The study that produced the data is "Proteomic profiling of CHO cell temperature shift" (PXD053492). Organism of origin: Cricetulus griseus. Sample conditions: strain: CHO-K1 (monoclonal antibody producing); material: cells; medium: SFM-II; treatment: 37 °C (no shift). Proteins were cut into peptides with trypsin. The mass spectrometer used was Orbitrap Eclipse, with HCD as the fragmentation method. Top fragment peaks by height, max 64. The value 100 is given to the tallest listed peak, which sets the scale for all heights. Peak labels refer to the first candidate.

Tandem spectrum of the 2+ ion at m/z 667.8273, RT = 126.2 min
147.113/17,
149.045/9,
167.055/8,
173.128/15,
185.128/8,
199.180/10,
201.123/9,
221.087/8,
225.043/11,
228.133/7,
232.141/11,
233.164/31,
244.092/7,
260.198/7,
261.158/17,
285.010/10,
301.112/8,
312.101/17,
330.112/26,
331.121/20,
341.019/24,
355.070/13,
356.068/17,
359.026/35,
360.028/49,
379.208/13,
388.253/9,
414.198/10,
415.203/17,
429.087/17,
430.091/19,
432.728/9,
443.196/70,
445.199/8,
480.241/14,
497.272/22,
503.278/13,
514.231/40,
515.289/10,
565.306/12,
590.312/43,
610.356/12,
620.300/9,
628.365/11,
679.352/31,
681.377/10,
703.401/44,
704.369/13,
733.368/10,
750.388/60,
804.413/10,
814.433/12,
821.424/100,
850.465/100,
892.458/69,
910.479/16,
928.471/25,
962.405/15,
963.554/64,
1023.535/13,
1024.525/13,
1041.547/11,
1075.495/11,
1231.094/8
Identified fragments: y2 +GR at 232.141, y3 +F at 379.208, y5 +SV at 565.306, y6 +N at 679.352, y7 +A at 750.388, y8 +A at 821.424, y9 +A at 892.458, y10^2 +L at 503.278, b3 +C[+39.9949]SV at 330.112, b4 +L at 443.196, b5 +A at 514.231, y7-17 at 733.368, b3-18 at 312.101, a4 at 415.203
Best match: C[+39.9949]SVLAAANSVFGR [70%] / something else [30%]